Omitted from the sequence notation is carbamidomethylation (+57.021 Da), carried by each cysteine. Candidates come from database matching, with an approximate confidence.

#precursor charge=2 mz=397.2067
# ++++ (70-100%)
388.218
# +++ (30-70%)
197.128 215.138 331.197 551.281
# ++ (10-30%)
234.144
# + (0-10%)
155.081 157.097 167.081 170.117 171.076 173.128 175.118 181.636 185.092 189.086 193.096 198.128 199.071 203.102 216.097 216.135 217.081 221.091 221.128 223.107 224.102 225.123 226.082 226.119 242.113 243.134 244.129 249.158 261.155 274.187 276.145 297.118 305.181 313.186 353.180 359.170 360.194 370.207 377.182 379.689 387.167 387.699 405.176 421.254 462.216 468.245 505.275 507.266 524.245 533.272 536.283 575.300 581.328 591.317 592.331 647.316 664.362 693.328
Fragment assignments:
* 234.144 = y2
* 331.197 = y3
* 388.218 = y4
* 551.281 = y5
* 276.145 = y5^2+
* 664.362 = y6
* 243.134 = b2
* 216.135 = y2-H2O
* 313.186 = y3-H2O
* 370.207 = y4-H2O
* 533.272 = y5-H2O
* 225.123 = b2-H2O
* 215.138 = a2
* 155.081 = internal GP
* 157.097 = internal PS-CO
* 167.081 = internal PS-H2O
* 185.092 = internal PS
* 193.096 = internal YG-CO
* 221.091 = internal YG
* 224.102 = internal GPS-H2O
* 242.113 = internal GPS
* 405.176 = internal YGPS
Interpretation: ELYGPSK (confidence 99%)
Modified residues: none | Molecular formula: C36H56N8O12 | Theoretical neutral mass: 792.4018 Da | Precursor error: -3.7 ppm | Intensity explained: 69% | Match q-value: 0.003 | Protein: V-type proton ATPase subunit E (VMA4, P22203) | Protein positions: 221-227 | Neutral mass: 792.399 Da

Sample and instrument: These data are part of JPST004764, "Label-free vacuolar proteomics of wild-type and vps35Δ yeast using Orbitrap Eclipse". Organism of origin: Saccharomyces cerevisiae. The digesting enzyme was trypsin. Spectra were acquired by HCD fragmentation; the instrument was Orbitrap Eclipse.